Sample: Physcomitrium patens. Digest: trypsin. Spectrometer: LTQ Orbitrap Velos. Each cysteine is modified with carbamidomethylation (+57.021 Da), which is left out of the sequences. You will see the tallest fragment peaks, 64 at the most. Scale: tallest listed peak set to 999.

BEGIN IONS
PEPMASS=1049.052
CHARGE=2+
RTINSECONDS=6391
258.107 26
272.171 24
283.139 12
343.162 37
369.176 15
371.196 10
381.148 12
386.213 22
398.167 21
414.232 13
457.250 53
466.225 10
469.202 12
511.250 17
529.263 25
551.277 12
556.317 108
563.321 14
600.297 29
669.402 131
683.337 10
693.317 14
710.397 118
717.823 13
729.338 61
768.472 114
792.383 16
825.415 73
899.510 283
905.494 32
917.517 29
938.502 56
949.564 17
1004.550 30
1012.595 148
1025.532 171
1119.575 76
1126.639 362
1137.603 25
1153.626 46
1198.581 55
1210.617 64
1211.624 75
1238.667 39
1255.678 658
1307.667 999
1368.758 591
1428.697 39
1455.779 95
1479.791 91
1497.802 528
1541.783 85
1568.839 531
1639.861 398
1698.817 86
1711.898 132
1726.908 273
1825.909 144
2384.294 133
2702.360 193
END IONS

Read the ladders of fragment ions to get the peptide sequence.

In neutral form, the 2+ precursor at m/z 1049.052 has a mass of 2096.089 Da.

From the C-terminus, the y series, with water plus one proton (19.018) as its origin:
y2 272.171: +253.153 = perhaps P + R (order unknown)
y3 386.213: +114.042 = N
y4 457.250: +71.037 = A
y5 556.317: +99.067 = V
y6 669.402: +113.085 = L/I
y7 768.472: +99.070 = V
y8 899.510: +131.038 = M
y9 1012.595: +113.085 = L/I
y10 1126.639: +114.044 = N
y11 1255.678: +129.039 = E
y12 1368.758: +113.080 = L/I
y13 1497.802: +129.044 = E
y14 1568.839: +71.037 = A
y16 1726.908: +158.069 = perhaps A + S, or G + T (order unknown)
The gap from the last y ion to the whole peptide (MH+) is 370.19, which corresponds to residues not identified by this step

b series, N-terminal residue first, counted from a proton (1.007):
b? 258.107: +257.100 = perhaps A + W, or C(+57.02) + P, or E + Q (order unknown)
b? 529.263: +271.156 = residues not identified by this step
b? 600.297: +71.034 = A
b? 729.338: +129.041 = E
b? 1198.581: +469.243 = residues not identified by this step
b? 1428.697: +230.116 = perhaps M + V (order unknown)
b? 1541.783: +113.086 = L/I
b? 1711.898: +170.115 = perhaps A + V, or G + L/I (order unknown)
Step from the final b ion to the whole peptide (MH+ - H2O): 367.19 = residues not identified by this step

Given the precursor mass, the b ion at 258.107 and the y ion at 1726.908 break bonds that are 113.09 apart: L/I

Combined: {257.100}L{158.069}AELENLMVLVAN{253.153}. These steps give only the mass of each gap. Leu and Ile weigh the same, so both are written L.

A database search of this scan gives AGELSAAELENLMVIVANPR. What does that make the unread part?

257.100: AGE, 257.101 by calculation
158.069: SA, 158.069 by calculation
253.153: PR, 253.154 by calculation
Total: 2096.094 Da calculated, 2096.089 Da from the precursor.

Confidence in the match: 0.99
Identified fragments: 258.107 [b3], 272.171 [y2], 283.139 [int(ANP)], 386.213 [y3], 457.250 [y4], 511.250 [b6-H2O], 529.263 [b6], 556.317 [y5], 600.297 [b7], 669.402 [y6], 729.338 [b8], 768.472 [y7], 899.510 [y8], 1012.595 [y9], 1126.639 [y10], 1198.581 [b12], 1255.678 [y11], 1368.758 [y12], 1428.697 [b14], 1479.791 [y13-H2O], 1497.802 [y13], 1541.783 [b15], 1568.839 [y14], 1711.898 [b17], 1726.908 [y16]